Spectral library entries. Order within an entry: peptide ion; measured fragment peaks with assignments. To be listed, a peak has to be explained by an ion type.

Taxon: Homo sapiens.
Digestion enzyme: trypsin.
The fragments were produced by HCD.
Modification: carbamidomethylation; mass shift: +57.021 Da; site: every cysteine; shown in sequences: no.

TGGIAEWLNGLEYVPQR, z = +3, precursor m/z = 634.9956
131.0823	2	a2+
136.0761	23	Y immonium
159.0769	4	b2+
159.0918	8	W immonium
172.0712	2	int. NG
175.1195	18	y1+
197.1288	2	int. VP
200.6193	10	y3++
216.0986	13	b3+
226.1191	8	int. PQ
285.1564	4	int. LNG
301.1877	16	a4+
303.1776	4	y2+
329.1811	2	b4+
382.2111	4	b5-H2O+
383.2048	11	y3-NH3+
400.2307	100	y3+
482.2788	2	y4-NH3+
499.2973	24	y4+
511.2516	8	b6-H2O+
529.2597	3	b6+
662.3627	49	y5+
697.3338	2	b7-H2O+
773.3925	9	y6-H2O+
791.4079	38	y6+
904.4964	3	y7+
961.5065	7	y8+
1075.5613	3	y9+
Est. probability: 99%

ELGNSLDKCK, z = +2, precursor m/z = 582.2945
102.0555	17	a1+
129.1030	100	y1-H2O+
130.0871	23	y1-NH3+
147.1134	40	y1+
215.1400	97	a2+
225.1240	36	b2-H2O+
243.1341	8	b2+
259.1041	4	int. GNS
289.1339	11	y2-H2O+
307.1446	46	y2+
404.1593	5	int. DKC
424.2003	4	y7-NH3++
435.2428	30	y3+
461.2279	26	y8++
483.2182	15	b5-H2O+
517.7680	13	y9++
532.2545	4	y4-H2O+
550.2689	33	y4+
573.2870	39	precursor-H2O++
645.3383	3	y5-H2O+
663.3577	18	y5+
732.3683	4	y6-H2O+
750.3832	41	y6+
846.4274	13	y7-H2O+
864.4257	12	y7+
903.4388	4	y8-H2O+
904.4301	15	y8-NH3+
921.4487	64	y8+
1017.4745	4	b9+
Est. probability: 99%

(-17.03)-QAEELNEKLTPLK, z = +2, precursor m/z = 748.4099
102.0560	37	E immonium
129.1029	73	y1-H2O+
130.0869	45	y1-NH3+
147.1134	80	y1+
155.0819	25	a2+
183.0773	26	b2+
183.1499	30	int. PL-CO
200.1399	16	int. LN-CO
211.1445	21	int. PL
228.1361	20	int. LN
242.1884	4	y2-H2O+
260.1974	24	y2+
284.1247	10	a3+
312.1207	51	b3+
339.2400	4	y3-H2O+
354.1771	5	int. NEK-H2O
357.1785	10	int. ELN
357.2508	100	y3+
372.1888	39	int. NEK
413.1664	5	a4+
423.1531	9	b4-H2O+
441.1630	66	b4+
458.2988	40	y4+
471.7834	9	y8++
485.2758	13	int. LNEK
486.2230	4	int. EELN
528.3283	15	y9++
553.3707	5	y5-H2O+
554.2491	15	b5+
571.3834	16	y5+
583.8466	5	y10-H2O++
668.2914	4	b6+
739.4023	19	precursor-H2O++
739.8988	23	precursor-NH3++
779.3181	4	b7-H2O+
797.3310	30	b7+
828.5234	32	y7+
925.5471	17	y8-NH3+
942.5651	59	y8+
1020.4996	14	b9-H2O+
1038.5046	19	b9+
1055.6591	23	y9+
1121.5513	20	b10-H2O+
1139.5654	29	b10+
1219.5970	4	b11-NH3+
Est. probability: 99%